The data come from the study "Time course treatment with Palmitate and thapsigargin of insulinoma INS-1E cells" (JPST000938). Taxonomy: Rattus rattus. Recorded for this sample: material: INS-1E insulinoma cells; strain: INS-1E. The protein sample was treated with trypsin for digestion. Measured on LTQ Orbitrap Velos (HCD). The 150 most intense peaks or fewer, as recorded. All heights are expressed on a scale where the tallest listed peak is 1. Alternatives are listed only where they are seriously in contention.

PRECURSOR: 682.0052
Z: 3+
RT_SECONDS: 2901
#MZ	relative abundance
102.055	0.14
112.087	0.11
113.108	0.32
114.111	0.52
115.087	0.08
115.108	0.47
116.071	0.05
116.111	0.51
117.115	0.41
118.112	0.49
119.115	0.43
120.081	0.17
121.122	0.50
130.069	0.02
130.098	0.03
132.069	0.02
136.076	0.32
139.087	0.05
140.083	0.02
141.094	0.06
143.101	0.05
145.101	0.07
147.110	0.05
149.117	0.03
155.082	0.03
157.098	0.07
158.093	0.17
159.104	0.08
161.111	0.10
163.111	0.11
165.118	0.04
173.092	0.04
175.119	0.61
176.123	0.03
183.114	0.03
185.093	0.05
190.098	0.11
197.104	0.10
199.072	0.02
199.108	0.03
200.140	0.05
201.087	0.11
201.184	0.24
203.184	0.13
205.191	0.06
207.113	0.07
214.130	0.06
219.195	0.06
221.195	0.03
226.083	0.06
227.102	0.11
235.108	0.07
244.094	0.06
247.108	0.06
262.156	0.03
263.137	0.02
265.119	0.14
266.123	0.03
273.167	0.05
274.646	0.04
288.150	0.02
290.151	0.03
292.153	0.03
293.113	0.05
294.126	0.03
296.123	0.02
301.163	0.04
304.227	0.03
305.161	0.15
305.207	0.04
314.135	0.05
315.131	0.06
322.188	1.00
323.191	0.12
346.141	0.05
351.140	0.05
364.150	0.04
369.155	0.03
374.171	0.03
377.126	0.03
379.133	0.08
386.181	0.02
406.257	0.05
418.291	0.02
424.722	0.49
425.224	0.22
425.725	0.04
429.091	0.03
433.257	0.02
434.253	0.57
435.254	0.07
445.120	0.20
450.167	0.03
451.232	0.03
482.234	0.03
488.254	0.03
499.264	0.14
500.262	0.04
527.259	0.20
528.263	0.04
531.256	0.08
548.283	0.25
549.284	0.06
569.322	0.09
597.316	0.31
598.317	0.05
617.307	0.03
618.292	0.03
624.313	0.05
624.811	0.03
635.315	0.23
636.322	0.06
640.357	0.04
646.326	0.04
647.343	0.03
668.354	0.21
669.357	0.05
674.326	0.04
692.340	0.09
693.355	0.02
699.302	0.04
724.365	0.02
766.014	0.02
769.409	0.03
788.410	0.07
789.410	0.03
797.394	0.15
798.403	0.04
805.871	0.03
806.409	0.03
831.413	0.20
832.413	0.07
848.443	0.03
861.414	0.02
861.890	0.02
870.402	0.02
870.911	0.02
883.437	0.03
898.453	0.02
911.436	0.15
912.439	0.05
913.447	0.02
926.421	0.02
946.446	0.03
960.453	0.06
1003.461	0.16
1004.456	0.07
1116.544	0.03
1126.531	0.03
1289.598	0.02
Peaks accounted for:
immonium E	102.055
immonium R-NH3	112.087
reporter ion	113.108
reporter ion	114.111
reporter ion	115.108
reporter ion	116.111
reporter ion	117.115
reporter ion	118.112
reporter ion	119.115
reporter ion	121.122
immonium Y	136.076
int(SP-CO)	157.098
y1-NH3	158.093
int(AE-CO)	173.092
y1	175.119
y1 M+1	176.123
int(SP)	185.093
int(PE-CO)	199.108
int(AE)	201.087
int(YA-CO)	207.113
int(GR)	214.130
int(EN-H2O)	226.083
int(PE)	227.102
int(YA)	235.108
int(EN)	244.094
y4^2	274.646
int(SPE-H2O)	296.123
int(GRS)	301.163
y2-NH3	305.161
int(SPE)	314.135
int(AEN)	315.131
y2	322.188
y2 M+1	323.191
int(YAE-H2O)	346.141
int(YAE)	364.150
int(PEF)	374.171
int(GDGR)	386.181
a1	406.257
y7^2	424.722
y7^2 M+1	425.224
y7^2 M+2	425.725
b1	434.253
b1 M+1	435.254
y3	451.232
y8^2	482.234
y4-NH3	531.256
y4	548.283
y4 M+1	549.284
a2	569.322
b2	597.316
b2 M+1	598.317
y5-H2O	617.307
y5-NH3	618.292
y11^2	624.313
y11^2 M+1	624.811
y5	635.315
y5 M+1	636.322
a3	640.357
b3	668.354
b3 M+1	669.357
y13^2	724.365
a4	769.409
b12-H2O^2	788.410
b4	797.394
b4 M+1	798.403
y14^2	805.871
y7-NH3	831.413
y7-NH3 M+1	832.413
y7	848.443
a5	883.437
b5	911.436
b5 M+1	912.439
b5 M+2	913.447
b14-H2O^2	926.421
y8-NH3	946.446
y9-NH3	1003.461
y9-NH3 M+1	1004.456
y10-NH3	1116.544
Call: (itraq8)-EYAENIGDGRSPEFR
ID confidence: 99%
Monoisotopic mass: 2042.9964 Da
Backbone bonds with an ion: 12 of 14
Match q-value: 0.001
Source protein: Beta-catenin-like protein 1 (Ctnnbl1, Q4V8K2)